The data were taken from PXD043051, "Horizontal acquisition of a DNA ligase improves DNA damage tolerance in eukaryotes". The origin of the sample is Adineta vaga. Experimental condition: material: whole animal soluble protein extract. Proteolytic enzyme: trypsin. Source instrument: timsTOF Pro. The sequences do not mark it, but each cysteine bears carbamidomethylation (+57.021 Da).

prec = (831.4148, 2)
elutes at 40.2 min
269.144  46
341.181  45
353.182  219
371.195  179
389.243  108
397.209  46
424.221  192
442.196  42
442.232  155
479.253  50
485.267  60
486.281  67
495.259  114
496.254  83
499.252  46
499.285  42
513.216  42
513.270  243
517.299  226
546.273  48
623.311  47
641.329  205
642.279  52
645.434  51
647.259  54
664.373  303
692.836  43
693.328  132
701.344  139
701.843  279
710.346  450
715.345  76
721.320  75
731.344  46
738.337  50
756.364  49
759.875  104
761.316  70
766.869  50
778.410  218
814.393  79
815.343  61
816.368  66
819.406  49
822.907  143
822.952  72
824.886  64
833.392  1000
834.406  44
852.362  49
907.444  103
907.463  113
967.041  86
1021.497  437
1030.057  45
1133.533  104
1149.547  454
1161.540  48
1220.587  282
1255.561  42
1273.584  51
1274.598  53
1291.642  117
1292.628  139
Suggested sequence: ELQAAQNENFQLEK (99%)
Modifications: none
Calculated mass: 1660.8057 Da
Precursor mass error: +5.6 ppm
Bond coverage: 10 of 13
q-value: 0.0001
Residues whose order the peaks leave open: E1-L2, L12-K14
Ions assigned: 389.243 y3, 517.299 y4, 664.373 y5, 778.410 y6, 907.444 y7, 1021.497 y8, 1149.547 y9, 1220.587 y10, 1291.642 y11, 710.346 y12^2, 371.195 b3, 442.232 b4, 513.270 b5, 641.329 b6, 1273.584 b11, 499.285 y4-H2O, 1274.598 y11-NH3, 701.344 y12-H2O^2, 701.843 y12-NH3^2, 353.182 b3-H2O, 424.221 b4-H2O, 495.259 b5-H2O, 623.311 b6-H2O, 738.337 b7-NH3, 1255.561 b11-H2O, 822.907 precursor-NH3^2